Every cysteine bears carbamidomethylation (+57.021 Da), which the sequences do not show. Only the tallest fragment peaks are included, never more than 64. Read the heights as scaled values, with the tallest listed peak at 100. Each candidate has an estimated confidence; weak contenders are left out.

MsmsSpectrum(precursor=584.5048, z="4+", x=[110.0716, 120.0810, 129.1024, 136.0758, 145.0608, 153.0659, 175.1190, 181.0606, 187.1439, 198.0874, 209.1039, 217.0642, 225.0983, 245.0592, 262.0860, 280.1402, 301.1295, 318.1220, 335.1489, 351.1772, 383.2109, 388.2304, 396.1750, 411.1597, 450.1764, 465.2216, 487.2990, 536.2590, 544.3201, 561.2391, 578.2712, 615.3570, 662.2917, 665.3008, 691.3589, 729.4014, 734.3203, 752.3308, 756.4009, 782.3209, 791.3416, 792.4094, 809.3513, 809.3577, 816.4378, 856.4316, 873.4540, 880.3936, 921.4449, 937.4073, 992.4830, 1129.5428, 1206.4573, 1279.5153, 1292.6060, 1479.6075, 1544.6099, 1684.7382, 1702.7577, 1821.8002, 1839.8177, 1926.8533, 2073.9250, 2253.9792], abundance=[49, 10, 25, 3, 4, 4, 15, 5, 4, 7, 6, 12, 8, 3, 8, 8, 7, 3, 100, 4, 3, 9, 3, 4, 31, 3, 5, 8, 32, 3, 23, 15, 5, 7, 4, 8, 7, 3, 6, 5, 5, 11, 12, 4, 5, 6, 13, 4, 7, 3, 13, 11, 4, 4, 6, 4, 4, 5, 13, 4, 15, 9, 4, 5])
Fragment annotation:
* 175.12 = y1
* 335.15 = y2
* 450.18 = y3
* 578.27 = y4
* 691.36 = y5
* 792.41 = y6
* 921.44 = y7
* 992.48 = y8
* 1129.54 = y9
* 1292.61 = y10
* 1702.76 = y14
* 1839.82 = y15
* 1926.85 = y16
* 2073.93 = y17
* 262.09 = b2
* 1206.46 = b10
* 318.12 = y2-17
* 561.24 = y4-17
* 1684.74 = y14-18
* 1821.80 = y15-18
* 198.09 = b2-64
* 245.06 = b2-17
* 1479.61 = b13-64
* 145.06 = GS internal
* 209.10 = HA internal
* 225.10 = SH internal
* 301.13 = YH internal
* 411.16 = GSHE internal
* 110.07 = Imm-H
* 120.08 = Imm-F
* 136.08 = Imm-Y
Match: M[Oxidation]NFSHGSHEYHAETIKN[Deamidated]CR
Conf.: 99%
Formula: C97H143N31O33S2 | Calculated monoisotopic mass: 2333.9906 Da | Mass error: -0.2 ppm | Intensity explained: 62% | Bonds covered: 14 of 18 | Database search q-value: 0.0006 | Observed mass: 2333.990 Da | Stretches of unproven order: M1-N2, G6-E9

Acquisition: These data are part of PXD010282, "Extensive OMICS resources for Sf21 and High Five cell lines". Species in the dataset: Spodoptera frugiperda and Trichoplusia ni. Sample details: strain: Sf21; material: cells; extract: tryptic peptides, high pH reversed-phase prefractionated; method: MaxQuant Andromeda peak list, HCD FTMS. Digest: trypsin. The peak lists were processed by MaxQuant, which moves fragments of known charge to their 1+ m/z.